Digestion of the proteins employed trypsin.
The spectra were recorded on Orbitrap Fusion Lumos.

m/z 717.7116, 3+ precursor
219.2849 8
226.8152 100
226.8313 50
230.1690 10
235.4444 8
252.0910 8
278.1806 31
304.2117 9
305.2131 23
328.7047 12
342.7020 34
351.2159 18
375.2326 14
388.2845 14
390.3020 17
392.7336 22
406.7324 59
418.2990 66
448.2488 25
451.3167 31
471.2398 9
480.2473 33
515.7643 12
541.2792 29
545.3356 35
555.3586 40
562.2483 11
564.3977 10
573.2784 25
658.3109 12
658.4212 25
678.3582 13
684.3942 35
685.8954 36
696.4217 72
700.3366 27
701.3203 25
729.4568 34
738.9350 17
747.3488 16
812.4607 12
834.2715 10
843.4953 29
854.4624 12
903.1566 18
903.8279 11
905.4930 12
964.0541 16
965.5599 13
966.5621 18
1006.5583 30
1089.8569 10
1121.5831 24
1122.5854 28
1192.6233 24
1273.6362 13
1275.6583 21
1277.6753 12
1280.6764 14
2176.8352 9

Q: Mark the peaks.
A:
y3+	375.2326
y5+	545.3356
y6+	658.4212
y7+	729.4568
y8+	843.4953
y9+	1006.5583
y10+	1121.5831
y11+	1192.6233
b1+	418.2990
b2+	555.3586
b2++	278.1806
b3+	684.3942
b3++	342.7020
b4+	812.4607
b4++	406.7324
b5++	480.2473
b6++	515.7643
b7++	573.2784
b10++	747.3488
y12-CH4SO+	1275.6583
b5-H2O++	471.2398
a1+	390.3020
tag ion	305.2131
y10+ isotope	1122.5854

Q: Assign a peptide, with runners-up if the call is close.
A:
  (tmtpro)-LHEQM(ox)ADYNALGITVR (0.99)

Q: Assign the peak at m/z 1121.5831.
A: The m/z 1121.5831 peak is y10+, meaning the last 10 residues (DYNALGITVR), charge 1+.